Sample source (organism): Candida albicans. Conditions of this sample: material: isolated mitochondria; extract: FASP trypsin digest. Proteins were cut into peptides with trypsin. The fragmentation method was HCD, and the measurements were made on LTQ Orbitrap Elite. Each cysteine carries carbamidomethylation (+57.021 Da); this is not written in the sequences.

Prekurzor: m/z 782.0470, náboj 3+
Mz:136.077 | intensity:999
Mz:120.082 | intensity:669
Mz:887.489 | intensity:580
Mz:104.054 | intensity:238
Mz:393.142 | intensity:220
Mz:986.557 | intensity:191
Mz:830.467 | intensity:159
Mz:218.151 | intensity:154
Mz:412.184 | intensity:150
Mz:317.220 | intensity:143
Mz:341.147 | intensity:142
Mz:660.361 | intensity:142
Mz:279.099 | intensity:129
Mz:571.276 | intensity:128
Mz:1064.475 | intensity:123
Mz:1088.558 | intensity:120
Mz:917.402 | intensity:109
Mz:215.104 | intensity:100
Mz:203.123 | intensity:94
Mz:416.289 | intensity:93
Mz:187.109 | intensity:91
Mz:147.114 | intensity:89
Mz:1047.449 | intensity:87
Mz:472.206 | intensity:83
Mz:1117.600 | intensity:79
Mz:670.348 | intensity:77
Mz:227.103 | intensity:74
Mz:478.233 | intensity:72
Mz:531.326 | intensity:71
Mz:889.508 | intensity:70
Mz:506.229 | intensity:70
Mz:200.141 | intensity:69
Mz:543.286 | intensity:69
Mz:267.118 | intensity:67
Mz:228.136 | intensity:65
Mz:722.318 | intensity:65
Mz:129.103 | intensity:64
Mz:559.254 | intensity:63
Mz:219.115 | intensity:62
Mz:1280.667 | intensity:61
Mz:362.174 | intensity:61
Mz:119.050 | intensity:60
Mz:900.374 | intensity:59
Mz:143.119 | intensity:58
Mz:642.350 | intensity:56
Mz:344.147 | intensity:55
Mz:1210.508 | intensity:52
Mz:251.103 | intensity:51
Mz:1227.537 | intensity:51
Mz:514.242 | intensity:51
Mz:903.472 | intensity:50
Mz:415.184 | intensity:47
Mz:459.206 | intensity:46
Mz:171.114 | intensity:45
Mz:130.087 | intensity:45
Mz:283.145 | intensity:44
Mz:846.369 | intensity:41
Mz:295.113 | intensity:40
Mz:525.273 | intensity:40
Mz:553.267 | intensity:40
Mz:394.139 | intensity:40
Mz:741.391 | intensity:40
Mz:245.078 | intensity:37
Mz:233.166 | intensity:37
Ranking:
  YDNLPENAFYMVGGIEDVVAK [very strong, 99%]
Modifications: none; Matched intensity: 83%; Species: Candida albicans; Neutral mass: 2343.119 Da
Identified fragments: 147.114 (y1), 218.151 (y2), 317.220 (y3), 416.289 (y4), 660.361 (y6), 830.467 (y8), 887.489 (y9), 986.557 (y10), 1117.600 (y11), 1280.667 (y12), 279.099 (b2), 393.142 (b3), 506.229 (b4), 846.369 (b7), 917.402 (b8), 1064.475 (b9), 1227.537 (b10), 129.103 (y1-H2O), 130.087 (y1-NH3), 200.141 (y2-H2O), 642.350 (y6-H2O), 900.374 (b8-NH3), 1047.449 (b9-NH3), 1210.508 (b10-NH3), 251.103 (a2), 478.233 (a4), 143.119 (internal-GI-CO), 171.114 (internal-GI), 187.109 (internal-DV-CO), 215.104 (internal-DV), 219.115 (internal-AF), 227.103 (internal-PE), 228.136 (internal-NL), 245.078 (internal-ED), 267.118 (internal-YM-CO), 295.113 (internal-YM), 341.147 (internal-PEN), 344.147 (internal-EDV), 412.184 (internal-PENA), 415.184 (internal-GIED), 559.254 (internal-PENAF), 722.318 (internal-PENAFY), 104.054 (immonium M), 120.082 (immonium F), 136.077 (immonium Y)